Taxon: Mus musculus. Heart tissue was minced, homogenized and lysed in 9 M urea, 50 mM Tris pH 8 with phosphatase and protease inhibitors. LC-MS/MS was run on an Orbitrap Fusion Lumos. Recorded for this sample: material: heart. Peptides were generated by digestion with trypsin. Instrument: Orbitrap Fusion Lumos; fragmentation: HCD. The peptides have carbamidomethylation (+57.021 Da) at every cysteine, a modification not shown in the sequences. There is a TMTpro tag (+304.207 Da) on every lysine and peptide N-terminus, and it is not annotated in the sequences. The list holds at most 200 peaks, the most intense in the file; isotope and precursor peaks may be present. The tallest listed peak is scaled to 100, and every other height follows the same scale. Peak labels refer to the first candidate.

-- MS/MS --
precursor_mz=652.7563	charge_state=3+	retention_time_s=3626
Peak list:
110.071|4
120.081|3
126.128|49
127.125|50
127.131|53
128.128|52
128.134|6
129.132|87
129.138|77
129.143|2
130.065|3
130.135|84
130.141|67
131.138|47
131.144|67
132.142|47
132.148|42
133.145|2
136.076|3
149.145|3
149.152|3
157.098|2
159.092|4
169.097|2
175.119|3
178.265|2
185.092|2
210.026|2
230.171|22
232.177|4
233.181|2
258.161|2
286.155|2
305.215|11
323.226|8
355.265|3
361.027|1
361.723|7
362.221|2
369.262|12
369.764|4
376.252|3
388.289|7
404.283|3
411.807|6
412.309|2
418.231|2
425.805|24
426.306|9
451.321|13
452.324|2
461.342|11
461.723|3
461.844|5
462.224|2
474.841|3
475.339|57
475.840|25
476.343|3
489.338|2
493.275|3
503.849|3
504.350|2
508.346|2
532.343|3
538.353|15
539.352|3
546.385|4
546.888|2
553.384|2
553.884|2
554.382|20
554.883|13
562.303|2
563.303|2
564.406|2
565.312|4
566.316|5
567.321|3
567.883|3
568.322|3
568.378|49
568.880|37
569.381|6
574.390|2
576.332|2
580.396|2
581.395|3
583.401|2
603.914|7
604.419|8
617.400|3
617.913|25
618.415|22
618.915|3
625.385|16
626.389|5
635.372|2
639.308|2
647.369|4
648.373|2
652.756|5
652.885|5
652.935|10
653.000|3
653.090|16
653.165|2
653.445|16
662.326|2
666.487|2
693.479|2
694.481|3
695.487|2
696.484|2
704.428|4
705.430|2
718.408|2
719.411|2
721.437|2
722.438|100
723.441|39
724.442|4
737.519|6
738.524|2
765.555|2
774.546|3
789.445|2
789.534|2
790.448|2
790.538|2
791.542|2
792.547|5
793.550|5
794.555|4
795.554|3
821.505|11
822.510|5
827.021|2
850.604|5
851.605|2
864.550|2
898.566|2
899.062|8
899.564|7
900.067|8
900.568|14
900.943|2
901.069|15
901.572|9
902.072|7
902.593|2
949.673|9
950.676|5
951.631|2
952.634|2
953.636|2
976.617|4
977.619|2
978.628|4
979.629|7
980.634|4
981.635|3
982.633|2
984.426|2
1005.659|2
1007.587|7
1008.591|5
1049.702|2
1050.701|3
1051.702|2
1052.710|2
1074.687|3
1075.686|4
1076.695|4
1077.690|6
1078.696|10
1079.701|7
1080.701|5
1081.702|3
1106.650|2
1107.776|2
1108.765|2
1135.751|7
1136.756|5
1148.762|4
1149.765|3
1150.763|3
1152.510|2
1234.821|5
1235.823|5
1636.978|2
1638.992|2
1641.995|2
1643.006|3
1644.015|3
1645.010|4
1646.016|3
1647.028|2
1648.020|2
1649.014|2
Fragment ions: tag reporter (126.128), tag reporter (127.125), tag reporter (127.131), tag reporter (128.128), tag reporter (128.134), tag reporter (129.132), tag reporter (129.138), tag reporter (129.143), tag reporter (130.135), tag reporter (130.141), tag reporter (131.138), tag reporter (131.144), tag reporter (132.142), tag reporter (132.148), tag reporter (133.145), int(PS-CO) (157.098), W immonium (159.092), int(PS) (185.092), int(VW-CO) (258.161), int(VW) (286.155), intact tag (305.215), y4++ (361.723), y4++ 13C (362.221), b1++ (369.262), b1++ 13C (369.764), b2++ (425.805), b2++ 13C (426.306), y1 (451.321), y1 13C (452.324), b3++ (475.339), b3++ 13C (475.840), b3++ 13C2 (476.343), y2 (538.353), y2 13C (539.352), b4++ (568.378), b4++ 13C (568.880), b4++ 13C2 (569.381), b5++ (617.913), b5++ 13C (618.415), b5++ 13C2 (618.915), y3 (625.385), y3 13C (626.389), precursor+++ (652.756), y4-H2O (704.428), y4-H2O 13C (705.430), y4 (722.438), y4 13C (723.441), y4 13C2 (724.442), b1 (737.519), b1 13C (738.524), y5 (821.505), y5 13C (822.510), b2 (850.604), b2 13C (851.605), b3 (949.673), b3 13C (950.676), precursor++ (978.628), y6 (1007.587), y6 13C (1008.591), y7 (1106.650), b4 (1135.751), b4 13C (1136.756), b5 (1234.821), b5 13C (1235.823)
Putative peptide: KLVWVPSSK
Confidence in the match: 99%
PTMs: only the fixed ones
Calculated mass: 1955.2390 Da
Error: +4.1 ppm
Matched intensity: 71%
Bond coverage: 8 of 8
Species: Mus musculus
Neutral mass: 1955.247 Da
Order taken from the database: none